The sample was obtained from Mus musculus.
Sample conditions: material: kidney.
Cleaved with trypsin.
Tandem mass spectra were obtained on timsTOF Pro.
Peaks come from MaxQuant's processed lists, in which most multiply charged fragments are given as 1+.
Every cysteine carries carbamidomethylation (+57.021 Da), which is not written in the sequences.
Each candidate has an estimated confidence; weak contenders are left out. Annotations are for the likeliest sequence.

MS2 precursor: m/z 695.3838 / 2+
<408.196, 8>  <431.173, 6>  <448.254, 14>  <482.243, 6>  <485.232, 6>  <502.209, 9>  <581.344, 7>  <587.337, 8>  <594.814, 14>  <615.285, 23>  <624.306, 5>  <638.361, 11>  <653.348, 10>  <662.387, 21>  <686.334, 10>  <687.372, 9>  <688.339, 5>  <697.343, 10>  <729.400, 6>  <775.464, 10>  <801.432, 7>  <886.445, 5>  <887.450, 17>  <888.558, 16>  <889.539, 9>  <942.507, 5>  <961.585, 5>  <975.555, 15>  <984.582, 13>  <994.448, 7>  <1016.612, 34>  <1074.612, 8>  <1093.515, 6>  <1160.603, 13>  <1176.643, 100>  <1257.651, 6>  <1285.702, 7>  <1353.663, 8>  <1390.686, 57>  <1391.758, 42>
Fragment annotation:
431.173 b4
448.254 y4
502.209 b5
615.285 b6
638.361 y11²⁺
662.387 y5
775.464 y6
888.558 y7
942.507 b8
1016.612 y9
1176.643 y10
Sequence: NVCGALIK(+86.04)FGPK
P(correct): 0.90
Modified residues: hydroxyisobutyrylation on K8; Formula: C63H104N16O17S; Calculated mass: 1388.7486 Da; Mass error: +3.2 ppm; Share of listed intensity explained: 43%; Taxon: Mus musculus; Precursor neutral mass: 1388.753 Da; Order not fixed by the main ion series: F9-K12